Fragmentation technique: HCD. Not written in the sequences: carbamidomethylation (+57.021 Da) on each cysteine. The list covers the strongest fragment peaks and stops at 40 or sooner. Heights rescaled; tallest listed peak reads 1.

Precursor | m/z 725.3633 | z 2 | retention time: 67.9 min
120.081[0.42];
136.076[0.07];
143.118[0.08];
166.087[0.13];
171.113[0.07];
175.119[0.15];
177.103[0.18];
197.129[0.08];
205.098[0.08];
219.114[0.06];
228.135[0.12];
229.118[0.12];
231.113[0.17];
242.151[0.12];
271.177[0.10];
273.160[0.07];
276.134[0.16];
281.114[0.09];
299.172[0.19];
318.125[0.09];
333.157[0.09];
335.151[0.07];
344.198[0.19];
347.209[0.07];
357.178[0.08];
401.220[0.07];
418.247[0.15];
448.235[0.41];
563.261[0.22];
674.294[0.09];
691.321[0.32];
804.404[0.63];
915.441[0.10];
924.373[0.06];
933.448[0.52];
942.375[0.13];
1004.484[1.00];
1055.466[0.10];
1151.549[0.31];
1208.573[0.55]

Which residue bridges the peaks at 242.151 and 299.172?
The gap comes to 57.021. The residue that fits is glycine (G), residue mass 57.021.

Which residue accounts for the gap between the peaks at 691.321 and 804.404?
The two peaks differ by 113.083; this matches leucine or isoleucine (L/I), residue mass 113.084.

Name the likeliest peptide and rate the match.
AGLGFAELQDLCR (99%)

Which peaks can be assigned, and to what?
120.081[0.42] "imm. F";
136.076[0.07] "n/a";
143.118[0.08] "internal-GL-CO";
166.087[0.13] "n/a";
171.113[0.07] "internal-GL";
175.119[0.15] "y1";
177.103[0.18] "internal-GF-CO";
197.129[0.08] "n/a";
205.098[0.08] "internal-GF";
219.114[0.06] "internal-FA";
228.135[0.12] "internal-GLG";
229.118[0.12] "internal-DL";
231.113[0.17] "n/a";
242.151[0.12] "b3";
271.177[0.10] "a4";
273.160[0.07] "n/a";
276.134[0.16] "internal-GFA";
281.114[0.09] "n/a";
299.172[0.19] "b4";
318.125[0.09] "y2-NH3";
333.157[0.09] "n/a";
335.151[0.07] "y2";
344.198[0.19] "n/a";
347.209[0.07] "n/a";
357.178[0.08] "internal-LQD";
401.220[0.07] "n/a";
418.247[0.15] "n/a";
448.235[0.41] "y3";
563.261[0.22] "y4";
674.294[0.09] "y5-NH3";
691.321[0.32] "y5";
804.404[0.63] "y6";
915.441[0.10] "y7-H2O";
924.373[0.06] "n/a";
933.448[0.52] "y7";
942.375[0.13] "n/a";
1004.484[1.00] "y8";
1055.466[0.10] "n/a";
1151.549[0.31] "y9";
1208.573[0.55] "y10"

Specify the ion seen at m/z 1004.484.
Identity of m/z 1004.484: y8 - the last 8 residues (AELQDLCR), charge 1+.

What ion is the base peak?
m/z 1004.484 is identified as y8, representing the last 8 residues (AELQDLCR), charge 1+.